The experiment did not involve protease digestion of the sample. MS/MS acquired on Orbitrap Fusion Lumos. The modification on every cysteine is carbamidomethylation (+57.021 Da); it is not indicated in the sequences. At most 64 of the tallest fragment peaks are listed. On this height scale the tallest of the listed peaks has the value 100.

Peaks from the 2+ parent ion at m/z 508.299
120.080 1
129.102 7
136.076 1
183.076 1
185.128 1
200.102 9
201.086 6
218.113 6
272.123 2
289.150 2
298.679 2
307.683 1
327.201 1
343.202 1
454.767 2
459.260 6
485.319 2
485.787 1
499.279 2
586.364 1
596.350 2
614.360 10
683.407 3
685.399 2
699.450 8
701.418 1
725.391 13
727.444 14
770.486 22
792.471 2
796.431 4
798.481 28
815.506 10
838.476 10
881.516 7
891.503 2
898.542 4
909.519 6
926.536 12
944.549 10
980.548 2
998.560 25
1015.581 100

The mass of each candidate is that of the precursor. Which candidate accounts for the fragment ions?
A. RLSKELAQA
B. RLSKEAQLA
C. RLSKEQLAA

A, sequence RLSKELAQA.

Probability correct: 0.99
Marked peaks:
218.113 y2
289.150 y3
485.319 b4
614.360 b5
307.683 b5 2+
727.444 b6
798.481 b7
926.536 b8
200.102 y2-H2O
201.086 y2-NH3
272.123 y3-NH3
596.350 b5-H2O
298.679 b5-H2O 2+
909.519 b8-NH3
454.767 b8-H2O 2+
586.364 a5
699.450 a6
770.486 a7
898.542 a8
1015.581 parent